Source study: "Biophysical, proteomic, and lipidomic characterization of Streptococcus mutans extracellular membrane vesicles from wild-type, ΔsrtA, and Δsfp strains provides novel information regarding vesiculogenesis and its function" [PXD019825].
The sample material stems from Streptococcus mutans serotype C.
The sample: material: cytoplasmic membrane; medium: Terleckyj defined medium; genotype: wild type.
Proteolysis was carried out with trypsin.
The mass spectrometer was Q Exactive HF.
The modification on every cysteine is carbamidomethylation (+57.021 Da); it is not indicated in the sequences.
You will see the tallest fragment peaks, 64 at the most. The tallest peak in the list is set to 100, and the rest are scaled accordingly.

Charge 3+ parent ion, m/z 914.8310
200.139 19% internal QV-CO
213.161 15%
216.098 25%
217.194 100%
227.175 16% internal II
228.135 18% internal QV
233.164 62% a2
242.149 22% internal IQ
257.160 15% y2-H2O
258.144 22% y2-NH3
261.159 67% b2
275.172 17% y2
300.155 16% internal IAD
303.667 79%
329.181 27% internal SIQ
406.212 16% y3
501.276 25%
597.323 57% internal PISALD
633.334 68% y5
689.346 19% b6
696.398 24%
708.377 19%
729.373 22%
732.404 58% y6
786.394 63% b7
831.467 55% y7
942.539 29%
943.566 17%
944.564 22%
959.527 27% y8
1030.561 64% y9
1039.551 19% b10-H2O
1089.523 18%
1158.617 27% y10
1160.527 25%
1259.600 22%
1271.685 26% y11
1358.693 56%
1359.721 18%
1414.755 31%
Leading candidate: FIIADEPISALDVSIQAQVVNLMQK
Estimated probability: 0.90
Chemical formula: C123H204N30O38S
Error: +1.4 ppm
Matched intensity: 59%
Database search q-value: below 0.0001
Taxon: Streptococcus mutans
Observed mass: 2741.471 Da